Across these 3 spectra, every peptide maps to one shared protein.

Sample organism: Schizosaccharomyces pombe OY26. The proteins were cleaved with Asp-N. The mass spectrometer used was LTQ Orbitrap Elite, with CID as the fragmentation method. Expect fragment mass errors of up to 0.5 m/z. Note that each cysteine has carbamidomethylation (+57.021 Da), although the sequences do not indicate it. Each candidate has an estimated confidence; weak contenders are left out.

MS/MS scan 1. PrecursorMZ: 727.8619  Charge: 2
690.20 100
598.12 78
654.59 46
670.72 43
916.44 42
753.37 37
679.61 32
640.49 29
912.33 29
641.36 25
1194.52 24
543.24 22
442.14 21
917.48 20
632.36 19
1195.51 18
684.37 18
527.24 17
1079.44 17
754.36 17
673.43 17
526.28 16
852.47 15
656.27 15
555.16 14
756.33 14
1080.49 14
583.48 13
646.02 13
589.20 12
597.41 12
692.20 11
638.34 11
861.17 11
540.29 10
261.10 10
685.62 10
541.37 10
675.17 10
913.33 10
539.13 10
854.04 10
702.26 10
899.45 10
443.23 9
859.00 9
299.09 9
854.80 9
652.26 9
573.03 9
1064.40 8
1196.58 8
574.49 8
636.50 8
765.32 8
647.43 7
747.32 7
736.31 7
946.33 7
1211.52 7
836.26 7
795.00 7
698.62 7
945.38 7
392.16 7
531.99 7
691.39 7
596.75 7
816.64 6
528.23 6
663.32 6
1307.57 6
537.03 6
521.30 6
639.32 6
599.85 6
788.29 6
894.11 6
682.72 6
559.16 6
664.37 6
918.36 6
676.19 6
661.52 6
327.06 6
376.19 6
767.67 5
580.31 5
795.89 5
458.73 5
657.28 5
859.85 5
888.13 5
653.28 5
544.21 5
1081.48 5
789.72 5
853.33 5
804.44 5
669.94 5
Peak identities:
m/z 261.10: y2
m/z 376.19: y3
m/z 526.28: b5-NH3
m/z 539.13: y4
m/z 540.29: b9²⁺
m/z 543.24: b5
m/z 544.21: b5 M+1
m/z 598.12: b10²⁺
m/z 654.59: b11²⁺
m/z 670.72: y11²⁺
m/z 702.26: y5
m/z 736.31: b7-NH3
m/z 753.37: b7
m/z 754.36: b7 M+1
m/z 899.45: b8-NH3
m/z 912.33: y7
m/z 913.33: y7 M+1
m/z 916.44: b8
m/z 917.48: b8 M+1
m/z 1079.44: b9
m/z 1080.49: b9 M+1
m/z 1194.52: b10
m/z 1195.51: b10 M+1
m/z 1211.52: y10
m/z 1307.57: b11
Suggested sequence: DKKGNPIYYDLE
Chance of being right: 99%
Alternatives: none in contention

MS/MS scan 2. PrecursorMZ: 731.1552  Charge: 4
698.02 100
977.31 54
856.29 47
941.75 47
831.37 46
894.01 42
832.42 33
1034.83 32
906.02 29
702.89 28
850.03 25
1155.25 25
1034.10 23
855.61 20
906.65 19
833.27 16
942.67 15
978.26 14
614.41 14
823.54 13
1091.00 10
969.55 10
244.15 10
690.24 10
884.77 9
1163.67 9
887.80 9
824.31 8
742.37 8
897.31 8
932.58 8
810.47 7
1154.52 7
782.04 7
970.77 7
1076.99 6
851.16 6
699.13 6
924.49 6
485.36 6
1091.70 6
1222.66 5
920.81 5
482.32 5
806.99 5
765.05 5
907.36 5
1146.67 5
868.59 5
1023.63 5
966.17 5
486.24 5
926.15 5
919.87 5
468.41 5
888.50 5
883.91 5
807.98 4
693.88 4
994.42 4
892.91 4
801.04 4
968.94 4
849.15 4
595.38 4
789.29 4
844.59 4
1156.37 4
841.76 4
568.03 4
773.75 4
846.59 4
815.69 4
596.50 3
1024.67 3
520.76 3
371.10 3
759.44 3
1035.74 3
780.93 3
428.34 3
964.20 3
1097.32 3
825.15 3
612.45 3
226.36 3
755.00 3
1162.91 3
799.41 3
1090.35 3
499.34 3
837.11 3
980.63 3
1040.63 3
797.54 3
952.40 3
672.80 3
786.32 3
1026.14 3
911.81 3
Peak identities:
m/z 244.15: y2
m/z 614.41: y5
m/z 698.02: y18³⁺
m/z 742.37: y6
m/z 823.54: b14-H2O²⁺
m/z 831.37: b7
m/z 855.61: y7
m/z 906.02: b15²⁺
m/z 941.75: b16²⁺
m/z 969.55: y8
m/z 977.31: b17²⁺
m/z 994.42: b8
m/z 1034.10: b18²⁺
m/z 1040.63: y9
m/z 1091.00: b19²⁺
m/z 1222.66: b10
Suggested sequence: DFVRVVDYIDRALTFAANLQKELPK
Chance of being right: 99%
Alternatives: none in contention

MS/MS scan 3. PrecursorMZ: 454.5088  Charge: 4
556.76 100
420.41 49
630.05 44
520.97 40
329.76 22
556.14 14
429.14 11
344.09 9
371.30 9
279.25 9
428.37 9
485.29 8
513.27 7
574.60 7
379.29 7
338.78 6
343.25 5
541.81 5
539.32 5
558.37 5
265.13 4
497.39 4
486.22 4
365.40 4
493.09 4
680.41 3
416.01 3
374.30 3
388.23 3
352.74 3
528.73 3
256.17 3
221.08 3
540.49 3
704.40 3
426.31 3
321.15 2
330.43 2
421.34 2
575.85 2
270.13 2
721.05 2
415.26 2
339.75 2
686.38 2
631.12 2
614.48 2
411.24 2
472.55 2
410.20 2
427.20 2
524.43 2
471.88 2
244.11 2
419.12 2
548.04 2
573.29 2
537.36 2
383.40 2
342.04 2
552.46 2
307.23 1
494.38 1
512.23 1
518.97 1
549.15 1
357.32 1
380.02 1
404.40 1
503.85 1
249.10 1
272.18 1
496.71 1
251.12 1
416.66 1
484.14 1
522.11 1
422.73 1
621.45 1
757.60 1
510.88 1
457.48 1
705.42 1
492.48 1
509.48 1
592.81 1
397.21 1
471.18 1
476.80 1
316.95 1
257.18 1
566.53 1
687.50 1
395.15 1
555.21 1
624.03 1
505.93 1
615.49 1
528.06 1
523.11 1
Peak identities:
m/z 279.25: b5²⁺
m/z 343.25: b3
m/z 371.30: y10³⁺
m/z 420.41: y11³⁺
m/z 428.37: y7²⁺ or a4
m/z 485.29: y8²⁺
m/z 520.97: y9²⁺
m/z 539.32: b5-H2O
m/z 556.76: y10²⁺
m/z 630.05: y11²⁺
m/z 680.41: y12²⁺
m/z 704.40: b6
m/z 705.42: b6 M+1
Suggested sequence: DRALTFAANLQKELPK
Chance of being right: 99%
Alternatives: none in contention

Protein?
Probable serine hydroxymethyltransferase, cytosolic (SPAC24C9.12c, O13972).

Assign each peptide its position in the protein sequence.
DKKGNPIYYDLE (263-274), DFVRVVDYIDRALTFAANLQKELPK (402-426), DRALTFAANLQKELPK (411-426).

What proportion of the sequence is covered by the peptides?
8% of the sequence (37 out of 467 residues).